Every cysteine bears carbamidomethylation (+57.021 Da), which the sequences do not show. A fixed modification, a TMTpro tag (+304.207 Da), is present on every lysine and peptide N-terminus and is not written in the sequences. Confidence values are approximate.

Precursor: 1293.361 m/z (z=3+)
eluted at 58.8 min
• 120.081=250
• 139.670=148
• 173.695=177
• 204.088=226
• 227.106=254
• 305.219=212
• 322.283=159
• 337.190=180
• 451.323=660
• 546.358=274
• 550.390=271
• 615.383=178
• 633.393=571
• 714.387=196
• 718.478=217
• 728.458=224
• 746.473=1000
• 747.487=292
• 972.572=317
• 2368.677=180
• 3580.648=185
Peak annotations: y1 +K 451.323, y2 +V 550.390, b2 +QL 546.358, b3 +S 633.393, b4 +L 746.473, b6 +PE 972.572, b3-H2O 615.383, b4-H2O 728.458, a4 718.478, internal PE 227.106, imm. F 120.081
Possible identities: {"QLSLPEFISLPVGTVENQQGQDIDDNWVK": 0.60}

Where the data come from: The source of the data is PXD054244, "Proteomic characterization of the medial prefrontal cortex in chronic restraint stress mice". The sample was prepared from Mus musculus. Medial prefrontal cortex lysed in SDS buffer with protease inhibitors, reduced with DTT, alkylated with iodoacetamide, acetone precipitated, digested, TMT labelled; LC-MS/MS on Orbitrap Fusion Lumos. Conditions of this sample: material: medial prefrontal cortex. Peptides were produced with trypsin as the protease. Note that the instrument was Orbitrap Fusion Lumos.